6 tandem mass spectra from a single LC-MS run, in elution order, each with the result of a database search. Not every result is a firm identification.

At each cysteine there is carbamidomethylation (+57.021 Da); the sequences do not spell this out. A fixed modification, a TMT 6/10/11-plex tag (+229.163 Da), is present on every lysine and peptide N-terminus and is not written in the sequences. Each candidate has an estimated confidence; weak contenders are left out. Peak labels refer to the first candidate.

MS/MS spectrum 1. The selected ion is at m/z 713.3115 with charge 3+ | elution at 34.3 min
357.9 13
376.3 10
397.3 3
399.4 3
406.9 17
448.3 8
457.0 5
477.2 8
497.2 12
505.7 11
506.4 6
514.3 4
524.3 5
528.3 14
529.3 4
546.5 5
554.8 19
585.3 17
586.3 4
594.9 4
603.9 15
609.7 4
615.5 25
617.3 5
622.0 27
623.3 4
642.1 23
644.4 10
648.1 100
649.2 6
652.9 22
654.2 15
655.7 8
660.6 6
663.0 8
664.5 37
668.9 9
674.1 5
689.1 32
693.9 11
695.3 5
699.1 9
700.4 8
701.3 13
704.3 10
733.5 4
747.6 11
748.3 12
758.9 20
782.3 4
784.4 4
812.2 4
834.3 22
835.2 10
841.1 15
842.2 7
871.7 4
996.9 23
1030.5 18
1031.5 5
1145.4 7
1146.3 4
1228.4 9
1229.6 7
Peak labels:
  376.3 y1+ +K
  477.2 y2+ +T
  644.4 y3+ +S(+79.97)
  812.2 y5+ +PA
  406.9 y5++
  497.2 y6++ +T(+79.97)
  554.8 y7++ +D
  652.9 y9++ +PV
  758.9 y11++ +PD
  834.3 b5+
  1030.5 b7+ +PV
  1145.4 b8+ +D
  748.3 b11++ +T(+79.97)PA
  617.3 y4-H3PO4+
  448.3 y6-H3PO4++
  505.7 y7-H3PO4++
  1228.4 b9-H3PO4+
  699.1 b11-H3PO4++
  782.3 b12-H3PO4++
  603.9 y9-H3PO4++ or y8++
  701.3 b4-H2O+ or y10-H2O++
  835.2 b5+ isotope
  1031.5 b7+ isotope
  1146.3 b8+ isotope
  1229.6 b9-H3PO4+ isotope
Proposed sequence: S(+79.97)PQPDPVDT(+79.97)PAS(+79.97)TK
Estimated probability: 0.90
Chemical formula: C77[13C]8H141N18[15N]2O37P3; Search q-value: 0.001; Precursor neutral mass: 2136.913 Da; Residues whose order the peaks leave open: S1-Q3, P4-D5, P6-V7, P10-A11

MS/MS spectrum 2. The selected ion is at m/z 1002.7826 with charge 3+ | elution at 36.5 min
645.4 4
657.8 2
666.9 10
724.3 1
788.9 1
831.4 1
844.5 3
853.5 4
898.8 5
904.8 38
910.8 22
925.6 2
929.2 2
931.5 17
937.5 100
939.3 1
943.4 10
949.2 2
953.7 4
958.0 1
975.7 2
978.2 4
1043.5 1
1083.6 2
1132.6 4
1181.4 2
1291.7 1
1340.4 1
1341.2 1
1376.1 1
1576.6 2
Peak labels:
  645.4 y4+
  853.5 y12++
  910.8 y13++ +D
  844.5 y12-H2O++
  1576.6 b11-H3PO4+
  1132.6 b16-H3PO4++
  666.9 b9-H3PO4++ or y9++
Proposed sequence: RLS(+79.97)GS(+79.97)S(+79.97)EDEEDSGKGEPTAK
Estimated probability: 0.80
Precursor neutral mass: 3005.326 Da

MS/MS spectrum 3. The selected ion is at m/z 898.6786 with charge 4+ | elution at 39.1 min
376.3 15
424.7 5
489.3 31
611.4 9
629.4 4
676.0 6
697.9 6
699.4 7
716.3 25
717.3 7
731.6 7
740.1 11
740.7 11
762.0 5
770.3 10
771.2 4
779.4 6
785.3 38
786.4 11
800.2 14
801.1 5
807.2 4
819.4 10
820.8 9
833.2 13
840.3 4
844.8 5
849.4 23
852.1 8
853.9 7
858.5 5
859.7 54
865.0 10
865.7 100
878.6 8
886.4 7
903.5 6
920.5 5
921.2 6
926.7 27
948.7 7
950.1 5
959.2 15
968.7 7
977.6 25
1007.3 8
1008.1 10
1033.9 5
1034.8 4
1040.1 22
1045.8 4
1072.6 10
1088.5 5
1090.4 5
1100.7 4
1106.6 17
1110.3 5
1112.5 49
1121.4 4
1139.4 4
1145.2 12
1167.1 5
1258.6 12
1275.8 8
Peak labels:
  376.3 y1+ +K
  489.3 y4++ +EKD
  611.4 y6++ +ED
  676.0 y7++ +E
  959.2 y18+++
  716.3 b5+
  697.9 b9++
  762.0 b10++ +Q
  819.4 b11++ +D
  699.4 b5-NH3+
  785.3 b6-H3PO4+
  770.3 b11-H3PO4++
  820.8 b12-H3PO4++
  950.1 b14-H3PO4++
  1258.6 b19-H3PO4++
  1040.1 b22-H3PO4+++
  977.6 y4+ or y12++
  1112.5 b16-H2O++ or b16-NH3++
  717.3 b5+ isotope
  786.4 b6-H3PO4+ isotope
Proposed sequence: NGSLDS(+79.97)PGKQDTEEDEEEDEKDK picked at isotope +1
Estimated probability: 0.95
Chemical formula: C134[13C]16H241N32[15N]4O62P; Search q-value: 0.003; Precursor neutral mass: 3590.685 Da (M+1 peak); Residues whose order the peaks leave open: N1-D5, S6-K9, T12-E16, E18-D19, E20-D22

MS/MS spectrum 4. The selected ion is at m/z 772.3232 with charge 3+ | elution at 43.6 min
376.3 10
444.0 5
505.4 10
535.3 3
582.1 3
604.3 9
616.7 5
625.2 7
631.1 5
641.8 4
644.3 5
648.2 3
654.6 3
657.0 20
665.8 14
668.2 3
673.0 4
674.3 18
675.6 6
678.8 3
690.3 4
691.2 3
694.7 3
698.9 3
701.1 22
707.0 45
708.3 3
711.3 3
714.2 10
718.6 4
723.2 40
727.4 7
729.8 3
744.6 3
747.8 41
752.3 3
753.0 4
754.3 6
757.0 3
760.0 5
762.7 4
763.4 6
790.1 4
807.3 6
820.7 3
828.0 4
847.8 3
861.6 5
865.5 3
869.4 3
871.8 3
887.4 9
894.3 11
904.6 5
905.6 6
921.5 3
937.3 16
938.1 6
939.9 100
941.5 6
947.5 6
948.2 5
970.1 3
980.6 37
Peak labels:
  376.3 y1+ +K
  505.4 y2+ +E
  604.3 y3+ +V
  675.6 y4+ +A
  887.4 y6+ +PD
  665.8 b10-H3PO4++
  714.2 b11-H3PO4++
  807.3 b13-H3PO4++
Proposed sequence: SSGHS(+79.97)SS(+79.97)ELS(+79.97)PDAVEK
Estimated probability: 0.20
Other contenders: SSGHSS(+79.97)S(+79.97)ELS(+79.97)PDAVEK - 0.15; SS(+79.97)GHSSS(+79.97)ELS(+79.97)PDAVEK - 0.15; S(+79.97)SGHSSS(+79.97)ELS(+79.97)PDAVEK - 0.10
Precursor neutral mass: 2313.948 Da

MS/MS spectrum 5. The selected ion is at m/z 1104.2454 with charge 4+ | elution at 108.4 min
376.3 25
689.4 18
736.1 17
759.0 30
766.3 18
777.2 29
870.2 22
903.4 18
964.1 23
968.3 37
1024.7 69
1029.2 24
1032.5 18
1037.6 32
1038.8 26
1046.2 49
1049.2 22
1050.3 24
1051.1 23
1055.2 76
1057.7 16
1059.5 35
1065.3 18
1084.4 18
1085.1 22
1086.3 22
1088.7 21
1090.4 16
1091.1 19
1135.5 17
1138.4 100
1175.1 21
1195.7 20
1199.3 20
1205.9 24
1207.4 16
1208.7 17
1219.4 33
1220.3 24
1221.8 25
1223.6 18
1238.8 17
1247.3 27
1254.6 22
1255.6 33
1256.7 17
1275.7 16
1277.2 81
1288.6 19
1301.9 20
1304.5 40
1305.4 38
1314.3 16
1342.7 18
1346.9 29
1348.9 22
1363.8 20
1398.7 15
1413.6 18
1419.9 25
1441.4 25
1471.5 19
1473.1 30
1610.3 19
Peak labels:
  376.3 y1+ +K
  968.3 b12++
  1024.7 b13++ +I
  1138.4 b15++ +NI
  1419.9 b20++
  903.4 y13++ or b11++
  1219.4 b16++ or y9-H3PO4+
  1304.5 y20++ or b18++
Proposed sequence: GEKEEEEEEEEEINIYAVTEEESDEEGS(+79.97)QEK picked at isotope +1
Estimated probability: 0.25
Other contenders: GEKEEEEEEEEEINIYAVTEEES(+79.97)DEEGSQEK picked at isotope +1 - 0.25
Precursor neutral mass: 4412.952 Da (M+1 peak)

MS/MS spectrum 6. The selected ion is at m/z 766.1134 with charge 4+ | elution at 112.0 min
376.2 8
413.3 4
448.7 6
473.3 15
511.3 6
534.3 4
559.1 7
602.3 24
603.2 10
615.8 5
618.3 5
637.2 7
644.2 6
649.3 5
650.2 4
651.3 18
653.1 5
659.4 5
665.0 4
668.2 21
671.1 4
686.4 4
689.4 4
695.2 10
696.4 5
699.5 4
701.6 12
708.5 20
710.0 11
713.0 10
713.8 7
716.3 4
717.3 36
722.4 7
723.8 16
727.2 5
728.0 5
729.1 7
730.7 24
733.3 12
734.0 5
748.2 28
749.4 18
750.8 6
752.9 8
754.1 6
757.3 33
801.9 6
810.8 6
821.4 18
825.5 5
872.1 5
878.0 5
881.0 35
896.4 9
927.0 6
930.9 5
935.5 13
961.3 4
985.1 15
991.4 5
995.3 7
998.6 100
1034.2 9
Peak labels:
  534.3 y4+
  649.3 y5+ +D
  473.3 y7++ +S(+79.97)E
  801.9 y13++
  927.0 y15++ +LH
  1034.2 y17++ +VD
  825.5 b6+
  896.4 b7+ +A
  730.7 b12++
  881.0 b15++ +ADD
  602.3 y10-H3PO4++
  717.3 y12-H3PO4++
  752.9 y13-H3PO4++
  821.4 y14-H3PO4++
  878.0 y15-H3PO4++
  935.5 y16-H3PO4++
Proposed sequence: PLAGQEAVVDLHADDSRIS(+79.97)EDETER
Estimated probability: 0.55
Other contenders: PLAGQEAVVDLHADDS(+79.97)RISEDETER - 0.40
Precursor neutral mass: 3060.424 Da

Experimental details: Origin (species): Homo sapiens. For digestion, trypsin was used. The mass spectrometer used was Orbitrap Fusion Lumos, with CID as the fragmentation method. Fragment m/z values are accurate only to about 0.5.